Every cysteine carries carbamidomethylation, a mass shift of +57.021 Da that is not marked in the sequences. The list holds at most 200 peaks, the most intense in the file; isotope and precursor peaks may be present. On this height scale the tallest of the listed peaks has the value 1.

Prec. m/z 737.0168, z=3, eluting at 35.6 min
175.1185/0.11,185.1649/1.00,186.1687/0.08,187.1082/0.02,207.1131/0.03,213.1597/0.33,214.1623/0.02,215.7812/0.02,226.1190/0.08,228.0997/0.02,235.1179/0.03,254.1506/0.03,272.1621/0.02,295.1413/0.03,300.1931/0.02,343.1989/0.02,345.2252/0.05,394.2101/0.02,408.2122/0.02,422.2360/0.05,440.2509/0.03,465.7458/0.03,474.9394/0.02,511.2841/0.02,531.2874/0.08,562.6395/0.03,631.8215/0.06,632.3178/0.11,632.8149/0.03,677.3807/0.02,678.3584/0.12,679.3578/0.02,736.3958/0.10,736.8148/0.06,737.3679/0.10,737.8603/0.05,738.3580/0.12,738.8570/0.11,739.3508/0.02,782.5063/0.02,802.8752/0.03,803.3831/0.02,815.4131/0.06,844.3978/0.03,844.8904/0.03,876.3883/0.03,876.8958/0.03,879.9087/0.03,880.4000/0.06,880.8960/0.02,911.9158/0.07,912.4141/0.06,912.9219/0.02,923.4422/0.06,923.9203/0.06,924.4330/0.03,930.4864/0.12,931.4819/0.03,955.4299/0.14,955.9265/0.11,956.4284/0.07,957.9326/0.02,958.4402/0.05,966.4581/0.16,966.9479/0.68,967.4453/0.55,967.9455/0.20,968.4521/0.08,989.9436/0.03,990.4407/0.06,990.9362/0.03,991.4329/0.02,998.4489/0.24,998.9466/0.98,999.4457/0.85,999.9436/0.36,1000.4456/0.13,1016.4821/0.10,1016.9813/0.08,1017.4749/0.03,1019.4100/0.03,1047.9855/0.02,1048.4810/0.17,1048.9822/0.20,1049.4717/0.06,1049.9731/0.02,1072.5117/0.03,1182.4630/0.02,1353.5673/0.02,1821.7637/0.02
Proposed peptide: IVSSAM[+15.9949]EPDREYHFGQ[+0.9840]AVR
Estimated probability: 0.95
Elemental formula: C95H145N27O32S; Calculated mass: 2208.0270 Da; Mass error: +0.7 ppm; Source protein: Complement factor H (CFH, P08603); Taxon: Homo sapiens
Ions assigned:
175.12 → y1
185.16 → a2
186.17 → a2 iso1
187.11 → int(VS)
213.16 → b2
214.16 → b2 iso1
300.19 → b3
345.23 → y3
408.21 → y7++
440.25 → b5-H2O
531.29 → y5
632.32 → y10++
632.81 → y10++ iso1
678.36 → y6
679.36 → y6 iso1
802.88 → y13++
803.38 → y13++ iso1
815.41 → y7
844.40 → y14-CH4SO++
876.39 → y14++
876.90 → y14++ iso1
879.91 → y15-CH4SO++
911.92 → y15++
912.41 → y15++ iso1
912.92 → y15++ iso2
923.92 → b16-H2O++
955.43 → y16++
955.93 → y16++ iso1
956.43 → y16++ iso2
966.95 → y17-CH4SO++
967.45 → y17-CH4SO++ iso1
967.95 → y17-CH4SO++ iso2
968.45 → y17-CH4SO++ iso3
989.94 → y17-H2O++
990.44 → y17-NH3++
990.94 → y17-NH3++ iso1
991.43 → y17-NH3++ iso2
998.95 → y17++
999.45 → y17++ iso1
999.94 → y17++ iso2
1000.45 → y17++ iso3
1016.48 → y18-CH4SO++
1016.98 → y18-CH4SO++ iso1
1017.47 → y18-CH4SO++ iso2
1048.48 → y18++
1048.98 → y18++ iso1

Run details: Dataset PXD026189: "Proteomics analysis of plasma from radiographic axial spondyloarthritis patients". Taxonomy: Homo sapiens. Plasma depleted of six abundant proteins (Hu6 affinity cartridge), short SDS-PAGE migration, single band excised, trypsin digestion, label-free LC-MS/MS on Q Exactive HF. Conditions of this sample: material: depleted plasma; treatment: adalimumab; clinical group: axial spondyloarthritis, non-responder. Protein digestion was performed with trypsin. The spectra were recorded on Q Exactive HF.